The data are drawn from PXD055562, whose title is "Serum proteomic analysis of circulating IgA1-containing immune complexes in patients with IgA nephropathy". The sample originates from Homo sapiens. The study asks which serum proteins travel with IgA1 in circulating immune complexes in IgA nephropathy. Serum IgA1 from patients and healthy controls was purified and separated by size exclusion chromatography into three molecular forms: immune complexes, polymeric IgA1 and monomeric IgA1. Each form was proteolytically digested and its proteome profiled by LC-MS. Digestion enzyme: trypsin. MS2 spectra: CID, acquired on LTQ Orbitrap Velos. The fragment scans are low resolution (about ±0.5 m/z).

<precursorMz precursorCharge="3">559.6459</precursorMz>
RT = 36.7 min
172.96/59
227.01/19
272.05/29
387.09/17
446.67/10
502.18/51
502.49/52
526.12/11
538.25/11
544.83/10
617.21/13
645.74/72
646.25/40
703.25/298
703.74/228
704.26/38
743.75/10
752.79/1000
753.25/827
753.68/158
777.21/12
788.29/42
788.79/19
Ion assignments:
mz,ion
645.74,y11^2
703.25,y12^2 +D
752.79,y13^2 +V
502.49,y13^3
788.29,y14^2 +A
172.96,b2 +TA
272.05,b3 +V
Peptide matches: {"TAVDGELVVLYDVKR": "very likely"}
Modifications: none
Monoisotopic mass: 1675.9145 Da
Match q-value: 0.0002
From protein: Inter-alpha-trypsin inhibitor heavy chain H2 (ITIH2, P19823)
Position in protein: 267-281
Organism: Homo sapiens
Observed mass: 1675.916 Da
Peptide ends: one end was not made by the enzyme